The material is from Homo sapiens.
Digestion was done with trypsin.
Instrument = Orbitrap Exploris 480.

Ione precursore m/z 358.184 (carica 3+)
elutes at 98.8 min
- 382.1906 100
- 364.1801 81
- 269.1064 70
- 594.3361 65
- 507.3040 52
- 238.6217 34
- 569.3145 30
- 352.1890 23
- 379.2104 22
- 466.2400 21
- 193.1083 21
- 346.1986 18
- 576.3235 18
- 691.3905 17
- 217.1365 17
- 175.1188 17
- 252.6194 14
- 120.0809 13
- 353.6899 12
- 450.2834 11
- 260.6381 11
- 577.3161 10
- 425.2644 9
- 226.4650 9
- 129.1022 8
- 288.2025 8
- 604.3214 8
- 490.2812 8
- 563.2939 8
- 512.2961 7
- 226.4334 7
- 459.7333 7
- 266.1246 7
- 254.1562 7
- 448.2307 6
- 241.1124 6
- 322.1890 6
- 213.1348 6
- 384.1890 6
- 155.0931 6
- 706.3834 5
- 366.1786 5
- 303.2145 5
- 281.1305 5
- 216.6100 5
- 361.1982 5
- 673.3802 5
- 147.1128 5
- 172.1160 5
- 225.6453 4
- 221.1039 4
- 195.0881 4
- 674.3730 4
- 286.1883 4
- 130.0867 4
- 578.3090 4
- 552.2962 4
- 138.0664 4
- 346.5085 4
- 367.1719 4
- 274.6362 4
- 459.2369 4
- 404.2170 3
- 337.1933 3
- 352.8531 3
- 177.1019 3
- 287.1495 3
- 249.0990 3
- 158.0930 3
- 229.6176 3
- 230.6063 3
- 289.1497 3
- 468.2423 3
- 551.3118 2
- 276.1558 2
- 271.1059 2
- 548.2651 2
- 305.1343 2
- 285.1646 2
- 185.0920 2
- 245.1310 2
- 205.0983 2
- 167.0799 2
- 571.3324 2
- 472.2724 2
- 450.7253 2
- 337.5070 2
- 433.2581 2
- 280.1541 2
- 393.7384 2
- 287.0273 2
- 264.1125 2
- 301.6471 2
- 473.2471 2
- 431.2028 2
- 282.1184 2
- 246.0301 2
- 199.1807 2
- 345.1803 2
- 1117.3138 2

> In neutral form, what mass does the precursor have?
1071.530 Da, calculated as (m/z − 1.00728) × 3.

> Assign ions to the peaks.
y(1)+	175.12
y(2)+	288.20
y(3)+	425.26
y(3)++	213.13
y(4)+	512.30
y(5)+	569.31
y(5)++	285.16
y(6)+	706.38
y(6)++	353.69
y(7)++	404.22
y(8)++	468.24
b(2)+	266.12
b(3)+	367.17
b(4)++	252.62
b(5)++	281.13
y(1)-NH3+	158.09
y(5)-H2O+	551.31
y(5)-NH3+	552.30
y(5)-H2O++	276.16
y(6)-NH3++	345.18
y(8)-H2O++	459.24
y(8)-NH3++	459.73
b(2)-NH3+	249.10

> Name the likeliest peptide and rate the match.
HQTHGSHLR
ID confidence: confident, 99%
Not ruled out: none
Looks chimeric with: HMLPSGFRK, 3+, precursor 358.20. Ions: y(1)+ 147.11, b(2)+ 269.11, y(2)+ 303.21, b(3)+ 382.19, y(3)+ 450.28, y(4)+ 507.30, y(5)+ 594.34, y(6)+ 691.39